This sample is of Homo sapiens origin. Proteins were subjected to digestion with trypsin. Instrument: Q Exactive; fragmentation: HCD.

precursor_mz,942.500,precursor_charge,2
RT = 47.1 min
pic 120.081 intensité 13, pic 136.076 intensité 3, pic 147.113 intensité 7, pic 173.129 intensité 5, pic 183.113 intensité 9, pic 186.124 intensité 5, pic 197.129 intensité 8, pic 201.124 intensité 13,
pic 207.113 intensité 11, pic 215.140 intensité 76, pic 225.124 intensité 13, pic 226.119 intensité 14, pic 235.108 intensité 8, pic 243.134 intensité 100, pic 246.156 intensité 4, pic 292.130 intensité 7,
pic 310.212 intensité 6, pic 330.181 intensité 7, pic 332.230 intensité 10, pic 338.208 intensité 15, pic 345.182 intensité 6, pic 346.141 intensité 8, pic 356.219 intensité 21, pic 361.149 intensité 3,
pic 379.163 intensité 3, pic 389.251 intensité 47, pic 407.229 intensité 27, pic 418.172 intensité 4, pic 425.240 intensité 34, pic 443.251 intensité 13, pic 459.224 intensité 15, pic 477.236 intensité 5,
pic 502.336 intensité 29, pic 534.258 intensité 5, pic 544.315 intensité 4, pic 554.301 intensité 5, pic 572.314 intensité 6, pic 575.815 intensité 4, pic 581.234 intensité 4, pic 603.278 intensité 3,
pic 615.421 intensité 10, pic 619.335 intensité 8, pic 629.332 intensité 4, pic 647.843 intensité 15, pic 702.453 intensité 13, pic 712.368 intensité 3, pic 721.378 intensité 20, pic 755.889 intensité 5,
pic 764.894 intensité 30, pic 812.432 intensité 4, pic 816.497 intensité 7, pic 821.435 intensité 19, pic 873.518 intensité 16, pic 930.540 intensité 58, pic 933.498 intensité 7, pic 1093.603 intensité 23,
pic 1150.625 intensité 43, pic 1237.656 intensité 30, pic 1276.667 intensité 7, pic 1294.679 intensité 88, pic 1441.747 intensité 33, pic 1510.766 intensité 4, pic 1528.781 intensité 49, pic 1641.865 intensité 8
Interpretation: EIISFGSGYGGNSLLGK[+57.0215]K
Estimated confidence: 0.90
Not ruled out: nothing close
Modified residues: carbamidomethylation on K17 | Formula: C84H134N22O27 | Theoretical neutral mass: 1882.9789 Da | Share of listed intensity explained: 88% | Cleavages seen: 16 of 17 | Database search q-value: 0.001 | Precursor neutral mass: 1882.985 Da
Matched peaks:
pic 120.081 intensité 13 = imm F, pic 136.076 intensité 3 = imm Y, pic 147.113 intensité 7 = y1, pic 173.129 intensité 5 = IS-CO internal, pic 183.113 intensité 9 = IS-H2O internal, pic 186.124 intensité 5 = ?, pic 197.129 intensité 8 = ?, pic 201.124 intensité 13 = IS internal,
pic 207.113 intensité 11 = SF-CO internal, pic 215.140 intensité 76 = a2, pic 225.124 intensité 13 = b2-H2O, pic 226.119 intensité 14 = ?, pic 235.108 intensité 8 = SF internal, pic 243.134 intensité 100 = b2, pic 246.156 intensité 4 = ?, pic 292.130 intensité 7 = SFG internal,
pic 310.212 intensité 6 = ?, pic 330.181 intensité 7 = ?, pic 332.230 intensité 10 = y2, pic 338.208 intensité 15 = b3-H2O, pic 345.182 intensité 6 = ?, pic 346.141 intensité 8 = ?, pic 356.219 intensité 21 = b3, pic 361.149 intensité 3 = ?,
pic 379.163 intensité 3 = SFGS internal, pic 389.251 intensité 47 = y3, pic 407.229 intensité 27 = ?, pic 418.172 intensité 4 = ?, pic 425.240 intensité 34 = b4-H2O, pic 443.251 intensité 13 = b4, pic 459.224 intensité 15 = ?, pic 477.236 intensité 5 = ?,
pic 502.336 intensité 29 = y4, pic 534.258 intensité 5 = ?, pic 544.315 intensité 4 = ?, pic 554.301 intensité 5 = ?, pic 572.314 intensité 6 = b5-H2O, pic 575.815 intensité 4 = y11^2+, pic 581.234 intensité 4 = ?, pic 603.278 intensité 3 = ?,
pic 615.421 intensité 10 = y5, pic 619.335 intensité 8 = y12^2+, pic 629.332 intensité 4 = b6-H2O, pic 647.843 intensité 15 = y13^2+, pic 702.453 intensité 13 = y6, pic 712.368 intensité 3 = y14-H2O^2+, pic 721.378 intensité 20 = y14^2+, pic 755.889 intensité 5 = y15-H2O^2+,
pic 764.894 intensité 30 = y15^2+, pic 812.432 intensité 4 = y16-H2O^2+, pic 816.497 intensité 7 = y7, pic 821.435 intensité 19 = y16^2+, pic 873.518 intensité 16 = y8, pic 930.540 intensité 58 = y9, pic 933.498 intensité 7 = p-H2O^2+, pic 1093.603 intensité 23 = y10,
pic 1150.625 intensité 43 = y11, pic 1237.656 intensité 30 = y12, pic 1276.667 intensité 7 = y13-H2O, pic 1294.679 intensité 88 = y13, pic 1441.747 intensité 33 = y14, pic 1510.766 intensité 4 = y15-H2O, pic 1528.781 intensité 49 = y15, pic 1641.865 intensité 8 = y16